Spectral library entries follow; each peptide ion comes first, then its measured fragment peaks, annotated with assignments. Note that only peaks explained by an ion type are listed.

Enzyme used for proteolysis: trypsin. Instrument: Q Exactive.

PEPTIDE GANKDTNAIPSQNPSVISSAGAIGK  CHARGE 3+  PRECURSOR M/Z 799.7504
129.102 100 y1-H2O
130.086 10 y1-NH3
147.113 18 y1
157.097 18 internal-PS-CO
167.081 17 internal-PS-H2O
185.092 29 internal-PS
186.087 21 internal-AN
186.123 15 y2-H2O
198.088 10 internal-TN-H2O
204.134 42 y2
216.098 20 internal-TN
243.108 19 b3
266.150 14 internal-PSV-H2O
284.161 15 internal-PSV
287.134 12 internal-TNA
295.139 33 internal-PSQ-H2O
313.151 30 internal-PSQ
317.218 20 y3
371.199 10 b4
402.162 14 internal-DTNA
427.191 54 internal-PSQN
445.276 21 y5
486.229 16 b5
516.318 15 y6
603.350 21 y7
690.377 59 y8
701.322 14 b7
755.330 21 b8-NH3
772.358 32 b8
803.463 52 y9
867.435 11 b9-H2O
868.418 31 b9-NH3
885.443 49 b9
902.533 20 y10
989.560 16 y11
1086.615 56 y12
1200.664 11 y13
Match confidence: 0.99